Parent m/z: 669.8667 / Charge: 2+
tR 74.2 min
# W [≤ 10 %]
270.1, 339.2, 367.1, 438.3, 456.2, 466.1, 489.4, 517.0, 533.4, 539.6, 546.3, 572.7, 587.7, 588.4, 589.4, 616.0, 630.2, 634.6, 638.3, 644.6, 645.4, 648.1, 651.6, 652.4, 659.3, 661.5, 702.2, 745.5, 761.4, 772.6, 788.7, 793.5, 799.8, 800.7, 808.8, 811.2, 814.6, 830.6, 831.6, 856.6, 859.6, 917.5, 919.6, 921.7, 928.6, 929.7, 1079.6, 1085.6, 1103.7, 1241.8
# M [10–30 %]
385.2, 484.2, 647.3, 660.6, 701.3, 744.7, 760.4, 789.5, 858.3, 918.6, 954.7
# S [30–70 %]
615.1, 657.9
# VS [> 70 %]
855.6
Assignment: PGDDVPVIAGSALK
Est. probability: 0.99
Elemental formula: C59H99N15O20
Monoisotopic mass: 1337.7191 Da
Share of listed intensity explained: 33%
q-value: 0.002
From protein: Elongation factor Tu (tuf, A6QEK0)
Location: 164-177
Protein's organism: Staphylococcus aureus
Stretches of unproven order: G2-D3, P6-V7, A9-A12, L13-K14
Marked peaks: b3 = 270.1, b4-H2O = 367.1, b4 = 385.2, a5 = 456.2, b5-H2O = 466.1, b5 = 484.2, y6 = 546.3, y7 = 659.3, b8 = 793.5, y9 = 855.6, y9 13C = 856.6, y10 = 954.7, b12 = 1079.6, y13 = 1241.8

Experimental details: The sample analysed here came from Staphylococcus aureus subsp. aureus str. Newman. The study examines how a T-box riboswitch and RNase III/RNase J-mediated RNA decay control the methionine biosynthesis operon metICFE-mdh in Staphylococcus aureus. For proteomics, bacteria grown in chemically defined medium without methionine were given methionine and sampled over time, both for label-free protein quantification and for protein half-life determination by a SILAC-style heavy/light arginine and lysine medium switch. Recorded for this sample: strain: Newman; material: cells; medium: chemically defined medium without methionine; treatment: methionine addition after methionine deprivation; dose: 10 mM methionine; time: 240 min after methionine addition; method: Orbitrap Elite, label-free. Enzymatic digestion was performed using trypsin. Which fragmentation method? CID. Low-resolution MS/MS; allow 0.5 m/z on fragment masses.